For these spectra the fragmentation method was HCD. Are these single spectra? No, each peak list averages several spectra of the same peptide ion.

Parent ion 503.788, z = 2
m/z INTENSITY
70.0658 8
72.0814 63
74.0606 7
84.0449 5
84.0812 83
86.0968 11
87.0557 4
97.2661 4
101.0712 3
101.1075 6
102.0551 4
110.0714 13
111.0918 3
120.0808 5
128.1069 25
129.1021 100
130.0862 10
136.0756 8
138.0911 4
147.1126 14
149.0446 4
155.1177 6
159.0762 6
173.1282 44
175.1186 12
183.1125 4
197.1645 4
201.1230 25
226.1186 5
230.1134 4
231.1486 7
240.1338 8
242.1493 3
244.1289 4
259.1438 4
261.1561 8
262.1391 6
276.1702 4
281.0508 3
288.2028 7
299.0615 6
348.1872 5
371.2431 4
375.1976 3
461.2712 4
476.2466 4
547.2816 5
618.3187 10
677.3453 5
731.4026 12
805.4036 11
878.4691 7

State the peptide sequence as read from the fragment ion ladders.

Precursor m/z 503.788 at 2+ works out to 1005.561 Da neutral mass.

The y ladder begins at 19.018 (water plus a proton) and is read from the C-terminus:
y1 147.1126: +128.0948 = K
y2 261.1561: +114.0435 = N
y3 375.1976: +114.0415 = N
y4 476.2466: +101.0490 = T
y5 547.2816: +71.0350 = A
y6 618.3187: +71.0371 = A
y7 731.4026: +113.0839 = L/I
y8 878.4691: +147.0665 = F
Subtracting the last y ion from MH+: 128.10 = K

Peptide match KFLAATNNK; calc. mass 1005.561 Da. These steps cannot tell L from I.

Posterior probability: 99%
Marked peaks: [(147.1126, "y1"), (261.1561, "y2"), (375.1976, "y3"), (476.2466, "y4"), (547.2816, "y5"), (618.3187, "y6"), (731.4026, "y7"), (878.4691, "y8"), (276.1702, "b2"), (129.1021, "y1-H2O"), (130.0862, "y1-NH3"), (244.1289, "y2-NH3"), (230.1134, "y4-NH3(2+)"), (259.1438, "b2-NH3"), (371.2431, "b3-H2O"), (101.1075, "a1"), (74.0606, "immonium T"), (84.0812, "immonium K-NH3"), (86.0968, "immonium L/I"), (87.0557, "immonium N"), (120.0808, "immonium F")]